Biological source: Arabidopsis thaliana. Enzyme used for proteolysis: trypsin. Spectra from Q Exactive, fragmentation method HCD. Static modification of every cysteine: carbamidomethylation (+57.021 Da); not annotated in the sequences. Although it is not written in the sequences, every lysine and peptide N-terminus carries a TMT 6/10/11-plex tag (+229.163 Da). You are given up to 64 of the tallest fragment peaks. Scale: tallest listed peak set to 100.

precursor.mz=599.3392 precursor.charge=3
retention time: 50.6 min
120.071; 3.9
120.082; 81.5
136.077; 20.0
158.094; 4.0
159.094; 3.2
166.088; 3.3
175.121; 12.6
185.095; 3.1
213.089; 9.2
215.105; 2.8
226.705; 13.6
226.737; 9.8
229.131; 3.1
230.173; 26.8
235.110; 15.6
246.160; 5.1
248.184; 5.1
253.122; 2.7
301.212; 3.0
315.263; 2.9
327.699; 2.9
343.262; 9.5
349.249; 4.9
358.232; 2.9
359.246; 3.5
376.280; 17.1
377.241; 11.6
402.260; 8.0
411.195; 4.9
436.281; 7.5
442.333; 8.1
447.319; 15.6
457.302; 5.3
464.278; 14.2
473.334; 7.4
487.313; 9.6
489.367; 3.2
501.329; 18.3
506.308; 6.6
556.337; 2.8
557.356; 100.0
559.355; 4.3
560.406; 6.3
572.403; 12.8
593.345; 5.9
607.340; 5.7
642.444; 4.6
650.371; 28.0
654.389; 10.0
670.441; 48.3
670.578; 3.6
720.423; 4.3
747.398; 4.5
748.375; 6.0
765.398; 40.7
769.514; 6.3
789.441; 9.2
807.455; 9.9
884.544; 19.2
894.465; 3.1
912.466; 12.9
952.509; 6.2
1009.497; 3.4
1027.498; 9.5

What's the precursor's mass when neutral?
1794.996 Da, which is the difference m/z − 1.00728 multiplied by 3.

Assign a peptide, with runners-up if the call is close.
LVDIVDFN[Deamidated]GSFLAR
Conf.: near certain

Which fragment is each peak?
immonium F at 120.082, y1-17 at 158.094, y1 at 175.121, int. VD at 215.105, y2-17 at 229.131, intact tag at 230.173, int. SF at 235.110, y2 at 246.160, a1 at 315.263, b1 at 343.262, y3 at 359.246, b2 at 442.333, y4 at 506.308, b3 at 557.356, y5 at 593.345, a4 at 642.444, y6 at 650.371, b4 at 670.441, y7-18 at 747.398, y7-17 at 748.375, y7 at 765.398, b5 at 769.514, b6 at 884.544, y8-18 at 894.465, y8 at 912.466, y9-18 at 1009.497, y9 at 1027.498